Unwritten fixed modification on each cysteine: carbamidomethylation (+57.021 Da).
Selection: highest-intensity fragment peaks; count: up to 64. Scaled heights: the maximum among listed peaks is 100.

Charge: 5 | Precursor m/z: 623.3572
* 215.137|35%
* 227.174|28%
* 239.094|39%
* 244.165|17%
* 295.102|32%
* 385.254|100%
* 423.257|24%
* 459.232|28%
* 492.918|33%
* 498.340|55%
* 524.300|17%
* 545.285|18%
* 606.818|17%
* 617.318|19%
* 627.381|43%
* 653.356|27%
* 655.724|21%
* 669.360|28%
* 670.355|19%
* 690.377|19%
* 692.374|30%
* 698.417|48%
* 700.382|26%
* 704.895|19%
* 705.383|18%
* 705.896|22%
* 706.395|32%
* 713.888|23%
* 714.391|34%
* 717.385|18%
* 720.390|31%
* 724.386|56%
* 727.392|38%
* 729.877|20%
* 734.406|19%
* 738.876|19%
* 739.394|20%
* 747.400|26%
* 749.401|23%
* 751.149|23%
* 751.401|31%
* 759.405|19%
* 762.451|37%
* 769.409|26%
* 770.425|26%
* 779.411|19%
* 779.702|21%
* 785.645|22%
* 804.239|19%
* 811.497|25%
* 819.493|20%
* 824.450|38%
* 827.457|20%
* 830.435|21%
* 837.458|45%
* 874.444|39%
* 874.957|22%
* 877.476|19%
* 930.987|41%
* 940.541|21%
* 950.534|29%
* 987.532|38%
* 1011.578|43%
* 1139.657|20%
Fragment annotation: y3 +PLR = 385.25, y4 +L = 498.34, y5 +E = 627.38, y6 +A = 698.42, y7 +L = 811.50, y8 +E = 940.54, y9 +A = 1011.58, y10 +K = 1139.66, y14++ = 762.45, b4 = 545.29, b11+++ = 459.23, b12++ +T = 738.88, b12+++ = 492.92, b15++ +ISA = 874.44, b16++ +L = 930.99, b17++ +I = 987.53
Plausible peptides:
- KCQKIFSFAHQTISALIKAELAELPLR | 90%
Modifications: only the fixed ones; Mass error: +7.4 ppm; Matched intensity: 33%; Taxon: Mus musculus; Precursor neutral mass: 3111.750 Da; Residues whose order the peaks leave open: K1-K4, I5-Q11, S14-A15, P25-R27

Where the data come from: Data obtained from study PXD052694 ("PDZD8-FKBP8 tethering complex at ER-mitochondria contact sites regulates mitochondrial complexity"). The sample derives from Mus musculus. Recorded for this sample: strain: Neuro2a; material: cells; genotype: Pdzd8-V5-TurboID knock-in; treatment: biotin; dose: 50 µM; time: 30 min; medium: DMEM complete; extract: streptavidin-enriched biotinylated peptides. The proteins were cleaved with trypsin. Acquisition instrument: Q Exactive.